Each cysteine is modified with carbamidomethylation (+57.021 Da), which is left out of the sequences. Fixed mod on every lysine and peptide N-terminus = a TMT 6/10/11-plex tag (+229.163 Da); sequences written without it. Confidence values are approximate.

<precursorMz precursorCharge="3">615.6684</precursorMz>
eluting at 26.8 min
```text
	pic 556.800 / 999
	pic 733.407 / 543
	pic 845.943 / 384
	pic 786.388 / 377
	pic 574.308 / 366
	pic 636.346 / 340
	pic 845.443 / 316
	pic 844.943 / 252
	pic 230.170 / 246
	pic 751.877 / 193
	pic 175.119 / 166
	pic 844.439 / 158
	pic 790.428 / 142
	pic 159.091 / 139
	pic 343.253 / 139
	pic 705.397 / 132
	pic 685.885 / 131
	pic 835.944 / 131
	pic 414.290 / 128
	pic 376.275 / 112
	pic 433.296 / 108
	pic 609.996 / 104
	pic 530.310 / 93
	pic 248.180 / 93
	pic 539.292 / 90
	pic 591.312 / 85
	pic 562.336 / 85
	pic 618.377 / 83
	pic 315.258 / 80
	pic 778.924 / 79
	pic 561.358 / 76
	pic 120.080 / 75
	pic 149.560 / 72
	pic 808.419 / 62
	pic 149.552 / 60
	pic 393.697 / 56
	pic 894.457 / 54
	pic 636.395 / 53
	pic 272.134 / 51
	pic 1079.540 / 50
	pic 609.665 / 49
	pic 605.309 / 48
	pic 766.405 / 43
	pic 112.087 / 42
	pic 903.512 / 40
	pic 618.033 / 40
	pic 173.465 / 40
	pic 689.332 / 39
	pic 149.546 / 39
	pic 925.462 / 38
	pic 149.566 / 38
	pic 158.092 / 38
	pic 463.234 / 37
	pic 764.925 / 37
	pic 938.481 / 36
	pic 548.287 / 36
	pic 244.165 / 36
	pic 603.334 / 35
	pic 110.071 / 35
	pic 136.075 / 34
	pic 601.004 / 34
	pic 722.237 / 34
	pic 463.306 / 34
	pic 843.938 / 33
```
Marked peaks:
m/z 175.12: y1
m/z 574.31: y4
m/z 689.33: y5
m/z 786.39: y6
m/z 393.70: y6²⁺
m/z 556.80: y9²⁺
m/z 751.88: y13²⁺
m/z 343.25: b1
m/z 414.29: b2
m/z 561.36: b3
m/z 618.38: b4
m/z 733.41: b5
m/z 790.43: b6
m/z 903.51: b7
m/z 530.31: b8²⁺
m/z 636.35: b10²⁺
m/z 685.89: b11²⁺
m/z 778.92: b12²⁺
m/z 835.94: b13²⁺
m/z 158.09: y1-NH3
m/z 272.13: y2-NH3
m/z 925.46: y7-NH3
m/z 463.23: y7-NH3²⁺
m/z 548.29: y9-NH3²⁺
m/z 605.31: y10-H2O²⁺
m/z 315.26: a1
m/z 609.67: prec-H2O³⁺
m/z 610.00: prec-NH3³⁺
m/z 112.09: immonium R-NH3
m/z 120.08: immonium F
m/z 159.09: immonium W
m/z 230.17: tag ion
Best hit: IAFGN[+0.9840]GLRPDVWNR (99%)
Elemental formula: C81[13C]4H130N23[15N]O22; Monoisotopic mass: 1843.9896 Da; Precursor error: -3.4 ppm; Backbone bonds with an ion: 13 of 13; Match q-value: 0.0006; Taxon: Chaetomium thermophilum; Precursor neutral mass: 1843.983 Da; Residues whose order the peaks leave open: none

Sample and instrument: Sample from Thermochaetoides thermophila. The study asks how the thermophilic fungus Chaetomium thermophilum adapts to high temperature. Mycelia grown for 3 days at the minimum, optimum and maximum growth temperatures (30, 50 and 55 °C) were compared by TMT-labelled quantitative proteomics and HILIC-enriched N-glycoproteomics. Sample details: strain: CGMCC 3.17990; material: mycelium; medium: CCM medium; time: 3 days growth; temperature: 30, 50 and 55 °C mixed in one TMT set; fraction: 3. Digestion protease: trypsin. Spectra were acquired by HCD fragmentation; the instrument was Q Exactive Plus.